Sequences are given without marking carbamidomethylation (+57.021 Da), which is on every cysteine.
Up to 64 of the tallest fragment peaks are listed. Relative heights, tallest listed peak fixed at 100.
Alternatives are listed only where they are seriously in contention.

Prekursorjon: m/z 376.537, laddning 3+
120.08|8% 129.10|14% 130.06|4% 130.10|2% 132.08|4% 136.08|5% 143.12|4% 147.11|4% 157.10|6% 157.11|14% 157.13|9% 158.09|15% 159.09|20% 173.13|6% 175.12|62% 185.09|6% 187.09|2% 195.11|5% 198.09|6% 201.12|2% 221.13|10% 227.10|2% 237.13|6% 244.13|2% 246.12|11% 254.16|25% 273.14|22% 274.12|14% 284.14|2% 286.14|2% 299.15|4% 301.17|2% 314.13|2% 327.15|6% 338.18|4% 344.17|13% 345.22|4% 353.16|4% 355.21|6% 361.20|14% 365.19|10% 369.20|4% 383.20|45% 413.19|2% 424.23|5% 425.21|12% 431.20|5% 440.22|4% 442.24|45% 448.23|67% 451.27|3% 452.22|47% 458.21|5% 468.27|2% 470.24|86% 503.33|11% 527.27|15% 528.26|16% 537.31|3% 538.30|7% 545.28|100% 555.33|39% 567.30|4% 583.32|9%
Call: RPESLPSWR, very strong
PTMs: none
Molecular formula: C50H78N16O14
Calculated monoisotopic mass: 1126.5883 Da
Backbone bonds with an ion: 7 of 8
Taxon: Treponema denticola
Order taken from the database: R1-P2
Fragment ions:
157.10	internal PS-CO
157.11	y1-H2O
158.09	y1-NH3
159.09	immonium W
173.13	internal SL-CO
175.12	y1
185.09	internal PS
201.12	internal SL
227.10	internal PE
237.13	b2-NH3
246.12	internal SW-CO
254.16	b2
273.14	y4++
274.12	internal SW
314.13	internal PES
344.17	y2-NH3
355.21	a3
361.20	y2
365.19	b3-H2O
383.20	b3
431.20	y3-NH3
442.24	a4
448.23	y3
452.22	b4-H2O
470.24	b4
527.27	y4-H2O
528.26	y4-NH3
545.28	y4
555.33	a5
583.32	b5

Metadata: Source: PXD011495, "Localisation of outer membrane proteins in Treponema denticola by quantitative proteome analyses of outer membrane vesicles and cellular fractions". Taxonomy: Treponema denticola ATCC 35405. Sample conditions: strain: ATCC 35405. Digested with trypsin. Source instrument: Q Exactive.